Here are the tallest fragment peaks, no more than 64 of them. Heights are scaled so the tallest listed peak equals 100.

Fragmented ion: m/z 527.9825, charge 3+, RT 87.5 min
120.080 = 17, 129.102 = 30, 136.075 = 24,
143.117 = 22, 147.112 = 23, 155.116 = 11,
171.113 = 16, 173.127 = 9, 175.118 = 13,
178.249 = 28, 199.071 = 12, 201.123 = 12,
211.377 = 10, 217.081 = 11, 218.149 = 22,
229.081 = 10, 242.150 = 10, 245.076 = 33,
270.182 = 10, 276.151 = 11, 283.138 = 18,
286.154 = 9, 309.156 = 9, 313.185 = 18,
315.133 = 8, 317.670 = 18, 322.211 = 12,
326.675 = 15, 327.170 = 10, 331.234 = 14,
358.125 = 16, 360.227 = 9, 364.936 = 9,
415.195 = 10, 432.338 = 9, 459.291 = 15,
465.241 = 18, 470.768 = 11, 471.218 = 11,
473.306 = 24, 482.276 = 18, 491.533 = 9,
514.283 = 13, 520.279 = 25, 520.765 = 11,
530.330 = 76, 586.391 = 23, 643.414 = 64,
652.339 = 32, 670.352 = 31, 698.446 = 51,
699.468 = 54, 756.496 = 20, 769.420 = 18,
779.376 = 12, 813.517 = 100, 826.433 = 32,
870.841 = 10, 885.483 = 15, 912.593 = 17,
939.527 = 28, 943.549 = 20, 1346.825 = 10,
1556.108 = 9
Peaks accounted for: 147.112: y1; 218.149: y2; 331.234: y3; 459.291: y4; 530.330: y5; 643.414: y6; 322.211: y6++; 756.496: y7; 813.517: y8; 912.593: y9; 482.276: b5; 670.352: b7; 769.420: b8; 826.433: b9; 939.527: b10; 129.102: y1-H2O; 201.123: y2-NH3; 465.241: b5-NH3; 276.151: b6-H2O++; 652.339: b7-H2O; 326.675: b7-H2O++; 327.170: b7-NH3++; 143.117: int. GL-CO; 171.113: int. GL; 242.150: int. QL; 270.182: int. VGL; 283.138: int. PGQ; 313.185: int. LAQ; 471.218: int. PGQST
Sequence: KAPGQSTVGLLAQLAK
Confidence: near certain, 99%
PTMs: none | Chemical formula: C70H124N20O21 | Calculated monoisotopic mass: 1580.9250 Da | Mass error: +0.4 ppm | Matched intensity: 56% | Measured neutral mass: 1580.926 Da

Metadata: Sample conditions: organism: Saccharomyces cerevisiae. Proteolysis was carried out with trypsin. Fragmentation by HCD.